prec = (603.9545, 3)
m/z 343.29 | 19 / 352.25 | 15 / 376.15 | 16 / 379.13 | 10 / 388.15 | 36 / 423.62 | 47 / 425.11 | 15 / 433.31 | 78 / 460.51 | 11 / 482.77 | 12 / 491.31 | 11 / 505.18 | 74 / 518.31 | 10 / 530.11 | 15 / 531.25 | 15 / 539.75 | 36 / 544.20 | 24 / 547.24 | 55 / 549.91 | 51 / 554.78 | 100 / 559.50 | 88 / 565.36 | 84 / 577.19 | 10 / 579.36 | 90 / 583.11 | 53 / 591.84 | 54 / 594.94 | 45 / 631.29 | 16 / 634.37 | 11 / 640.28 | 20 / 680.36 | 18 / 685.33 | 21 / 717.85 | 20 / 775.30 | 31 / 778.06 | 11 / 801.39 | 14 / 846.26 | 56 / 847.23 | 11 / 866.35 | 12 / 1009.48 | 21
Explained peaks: 352.25 y5-H3PO4 2+, 376.15 y1, 423.62 b6 2+, 433.31 y2, 482.77 y6 2+, 505.18 b7 2+, 518.31 y7 2+, 531.25 b3, 539.75 b8-H3PO4 2+, 547.24 y3, 591.84 y8 2+, 631.29 y9-H2O 2+, 634.37 y4, 640.28 y9 2+ or b10-H3PO4 2+, 680.36 b10-H2O 2+, 717.85 b11 2+, 775.30 b5, 801.39 y5, 846.26 b6, 847.23 b6 13C, 866.35 y6-H3PO4, 1009.48 b7
Sequence: [+229.1629]-VDSPM[+15.9949]AYS[+79.9663]SNGK[+229.1629]
Posterior probability: 0.90
Close rivals: [+229.1629]-VDSPM[+15.9949]AYSS[+79.9663]NGK[+229.1629] [0.10]
The fragments leave the site open.
PTMs: a TMT 6/10/11-plex tag on the N-terminus, oxidation on M5, phosphorylation on S8 and a TMT 6/10/11-plex tag on K12 | Elemental formula: C68[13C]8H123N16[15N]2O28PS | Calculated monoisotopic mass: 1808.8422 Da | Matched intensity: 48% | Bonds covered: 9 of 11 | Residues the ladder does not order: V1-S3

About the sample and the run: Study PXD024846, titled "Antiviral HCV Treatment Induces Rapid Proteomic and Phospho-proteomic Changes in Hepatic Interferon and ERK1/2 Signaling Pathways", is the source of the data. This one is from Homo sapiens. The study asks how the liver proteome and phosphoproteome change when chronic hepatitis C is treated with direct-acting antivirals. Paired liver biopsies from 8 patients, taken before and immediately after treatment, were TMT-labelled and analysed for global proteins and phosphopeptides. Conditions of this sample: material: liver biopsy; clinical group: chronic hepatitis C virus infection; treatment: before and after direct-acting antiviral therapy mixed in TMT plex. The spectra were recorded on Orbitrap Fusion. Low-resolution MS/MS; allow 0.5 m/z on fragment masses.